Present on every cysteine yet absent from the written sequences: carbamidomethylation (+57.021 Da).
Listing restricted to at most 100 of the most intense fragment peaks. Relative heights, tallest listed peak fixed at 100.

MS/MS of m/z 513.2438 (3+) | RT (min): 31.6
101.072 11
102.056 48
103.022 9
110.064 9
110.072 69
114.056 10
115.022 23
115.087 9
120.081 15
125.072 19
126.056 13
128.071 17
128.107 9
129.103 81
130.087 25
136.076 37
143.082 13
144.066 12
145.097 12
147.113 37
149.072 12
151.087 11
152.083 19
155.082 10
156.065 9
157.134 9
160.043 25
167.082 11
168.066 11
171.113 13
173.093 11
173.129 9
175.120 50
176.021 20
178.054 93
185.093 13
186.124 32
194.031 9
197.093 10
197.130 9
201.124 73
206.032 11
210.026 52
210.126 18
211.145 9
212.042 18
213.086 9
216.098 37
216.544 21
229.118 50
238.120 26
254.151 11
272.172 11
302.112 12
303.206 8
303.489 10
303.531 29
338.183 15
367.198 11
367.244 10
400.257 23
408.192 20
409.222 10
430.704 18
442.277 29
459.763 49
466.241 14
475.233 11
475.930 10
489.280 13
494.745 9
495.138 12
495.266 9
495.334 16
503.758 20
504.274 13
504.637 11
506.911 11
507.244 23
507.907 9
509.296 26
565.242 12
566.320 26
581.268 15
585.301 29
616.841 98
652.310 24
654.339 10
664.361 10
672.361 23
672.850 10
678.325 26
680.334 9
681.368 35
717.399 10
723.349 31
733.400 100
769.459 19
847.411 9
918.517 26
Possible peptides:
#1 (ac)-HEQGAIHAADGYAR: weak
Precursor neutral mass: 1536.710 Da
Ion assignments: 101.07 = Imm-Q | 102.06 = Imm-E | 110.07 = Imm-H | 136.08 = Imm-Y | 152.08 = a1 | 175.12 = y1 | 408.19 = b7^2 | 409.22 = y3 | 430.70 = y8^2 | 466.24 = y4 | 507.24 = p-18^3 | 565.24 = b5 | 581.27 = y5 | 652.31 = y6 | 678.33 = b6 | 723.35 = y7

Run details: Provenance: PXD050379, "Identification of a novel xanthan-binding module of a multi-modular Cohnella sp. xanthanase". The sample analysed here came from Cohnella sp. Culture supernatants in LDS buffer, short NuPAGE run, in-gel trypsin digestion; nanoLC C18 110 min gradient on Q Exactive HF-X, positive DDA HCD; MaxQuant LFQ. Digestion: trypsin. Ion dissociation was performed by HCD.